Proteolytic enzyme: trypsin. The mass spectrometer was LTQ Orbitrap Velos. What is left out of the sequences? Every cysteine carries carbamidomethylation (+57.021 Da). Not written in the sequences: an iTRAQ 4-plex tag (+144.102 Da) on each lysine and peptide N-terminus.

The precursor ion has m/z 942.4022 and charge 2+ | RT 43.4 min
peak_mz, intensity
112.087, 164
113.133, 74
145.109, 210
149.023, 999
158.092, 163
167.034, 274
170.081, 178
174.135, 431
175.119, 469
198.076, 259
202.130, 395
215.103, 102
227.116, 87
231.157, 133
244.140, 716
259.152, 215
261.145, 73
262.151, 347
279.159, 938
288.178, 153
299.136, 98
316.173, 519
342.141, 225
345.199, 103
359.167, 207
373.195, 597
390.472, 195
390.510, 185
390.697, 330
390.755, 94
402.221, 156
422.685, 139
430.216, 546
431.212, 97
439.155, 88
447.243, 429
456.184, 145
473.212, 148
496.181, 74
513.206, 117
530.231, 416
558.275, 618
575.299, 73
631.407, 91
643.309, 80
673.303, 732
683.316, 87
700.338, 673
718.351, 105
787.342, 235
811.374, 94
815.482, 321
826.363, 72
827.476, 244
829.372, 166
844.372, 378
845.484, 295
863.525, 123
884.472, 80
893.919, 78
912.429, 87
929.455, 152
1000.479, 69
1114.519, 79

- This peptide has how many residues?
  Residues: 18.

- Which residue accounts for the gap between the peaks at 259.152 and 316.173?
  The two peaks differ by 57.021; this matches glycine (G), residue mass 57.021.

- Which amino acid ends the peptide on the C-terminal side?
  R (arginine).

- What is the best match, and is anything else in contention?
  GGGGGQDNGLEGLGNDS[Phospho]R, 99%

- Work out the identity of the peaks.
  Imm-R-NH3 (112.087), intact tag (145.109), y(1)-NH3+ (158.092), a(1)+ (174.135), y(1)+ (175.119), b(1)+ (202.130), a(2)+ (231.157), y(2)-H3PO4+ (244.140), b(2)+ (259.152), a(3)+ (288.178), b(3)+ (316.173), a(4)+ (345.199), y(3)-H3PO4+ (359.167), b(4)+ (373.195), a(5)+ (402.221), b(5)+ (430.216), b(5)+ M+1 (431.212), y(4)-H3PO4+ (473.212), y(5)-H3PO4+ (530.231), b(6)+ (558.275), y(6)-H3PO4+ (643.309), b(7)+ (673.303), y(7)-H3PO4+ (700.338), b(8)+ (787.342), b(9)-H2O+ (826.363), y(8)-H3PO4+ (829.372), b(9)+ (844.372)

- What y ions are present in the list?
  y1.